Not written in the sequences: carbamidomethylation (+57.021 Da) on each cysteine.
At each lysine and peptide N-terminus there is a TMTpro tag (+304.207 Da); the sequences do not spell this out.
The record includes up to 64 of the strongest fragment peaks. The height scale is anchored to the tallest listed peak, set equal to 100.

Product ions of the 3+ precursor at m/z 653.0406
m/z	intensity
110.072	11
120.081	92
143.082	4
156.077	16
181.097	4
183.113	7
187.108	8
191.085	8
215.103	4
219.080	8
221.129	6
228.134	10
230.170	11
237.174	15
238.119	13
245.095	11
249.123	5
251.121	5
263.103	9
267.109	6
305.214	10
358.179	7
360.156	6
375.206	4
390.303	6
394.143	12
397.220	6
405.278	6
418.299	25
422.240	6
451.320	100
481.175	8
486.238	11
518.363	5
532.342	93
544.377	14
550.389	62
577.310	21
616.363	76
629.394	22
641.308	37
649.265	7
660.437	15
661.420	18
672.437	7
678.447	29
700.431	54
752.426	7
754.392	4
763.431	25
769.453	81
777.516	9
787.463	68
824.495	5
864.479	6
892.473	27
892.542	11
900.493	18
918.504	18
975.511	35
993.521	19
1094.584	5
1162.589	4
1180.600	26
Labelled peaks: 451.320: y1 +K, 550.389: y2 +V, 678.447: y3 +Q, 777.516: y4 +V, 892.542: y5 +D, 418.299: b1 +I, 532.342: b2 +N, 629.394: b3 +P, 700.431: b4 +A, 787.463: b5 +S, 918.504: b6 +M, 1180.600: b8 +FD, 660.437: y3-18, 661.420: y3-17, 769.453: b5-18, 900.493: b6-18, 1162.589: b8-18, 390.303: a1, 672.437: a4, 187.108: int DV-28, 191.085: int SM-28, 215.103: int DV, 219.080: int SM, 228.134: int VQ, 263.103: int FD, 394.143: int MFD, 481.175: int SMFD, 649.265: int PASMFD, 120.081: immonium F, 305.214: cleaved tag
Matches:
- INPASMFDVQVK, 99%
Molecular formula: C76[13C]14H147N17[15N]4O24S
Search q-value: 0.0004
Organism: Python bivittatus
Measured neutral mass: 1956.100 Da

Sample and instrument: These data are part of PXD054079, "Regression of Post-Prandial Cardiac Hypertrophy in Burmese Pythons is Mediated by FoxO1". Species of origin: Python bivittatus. Conditions of this sample: material: heart ventricle tissue; mixed: pooled feeding timepoints (TMT multiplex). The proteins underwent trypsin digestion. Source instrument: Q Exactive HF-X. Fragment m/z values are singly charged equivalents where a charge could be assigned, and as recorded otherwise.